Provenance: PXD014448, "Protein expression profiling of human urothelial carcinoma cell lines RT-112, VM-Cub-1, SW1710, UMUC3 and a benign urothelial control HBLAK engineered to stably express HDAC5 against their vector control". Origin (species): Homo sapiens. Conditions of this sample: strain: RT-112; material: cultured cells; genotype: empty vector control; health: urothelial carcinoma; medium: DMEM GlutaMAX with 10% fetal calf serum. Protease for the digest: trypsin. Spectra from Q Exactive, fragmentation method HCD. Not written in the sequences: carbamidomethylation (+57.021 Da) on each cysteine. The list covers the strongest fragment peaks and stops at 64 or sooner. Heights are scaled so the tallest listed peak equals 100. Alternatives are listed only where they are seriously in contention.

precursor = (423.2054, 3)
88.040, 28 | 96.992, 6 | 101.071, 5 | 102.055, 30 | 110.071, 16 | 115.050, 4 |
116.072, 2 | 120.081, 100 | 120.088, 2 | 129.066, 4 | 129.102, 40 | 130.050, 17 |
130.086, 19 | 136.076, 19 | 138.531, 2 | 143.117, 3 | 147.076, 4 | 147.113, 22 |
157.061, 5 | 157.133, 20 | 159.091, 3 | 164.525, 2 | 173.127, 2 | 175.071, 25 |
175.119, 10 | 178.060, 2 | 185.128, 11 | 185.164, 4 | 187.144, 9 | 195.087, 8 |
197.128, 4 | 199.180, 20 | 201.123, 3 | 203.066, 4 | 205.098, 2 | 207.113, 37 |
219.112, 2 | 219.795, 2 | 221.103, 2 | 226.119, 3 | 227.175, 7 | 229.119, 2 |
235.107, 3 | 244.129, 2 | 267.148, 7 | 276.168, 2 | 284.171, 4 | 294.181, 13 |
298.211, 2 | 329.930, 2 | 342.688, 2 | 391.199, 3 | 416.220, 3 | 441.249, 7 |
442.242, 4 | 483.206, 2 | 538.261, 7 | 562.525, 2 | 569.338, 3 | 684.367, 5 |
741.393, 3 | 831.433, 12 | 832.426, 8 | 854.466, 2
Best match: DSSFFDKFFK 99%
Mods: none | Theoretical neutral mass: 1266.5921 Da | Error: +1.8 ppm | Bonds covered: 7 of 9 | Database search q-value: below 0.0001 | Organism: Homo sapiens | Order not fixed by the main ion series: D1-S2, S3-F4
Explained peaks:
a1+	88.040
Imm-F	120.081
y1-H2O+	129.102
y1-NH3+	130.086
y1+	147.113
a2+	175.071
b2+	203.066
y2-H2O+	276.168
y2+	294.181
y5++	342.688
internal-FDK	391.199
y6++	416.220
y3+	441.249
internal-FFDK	538.261
y4+	569.338
y5+	684.367
y6+	831.433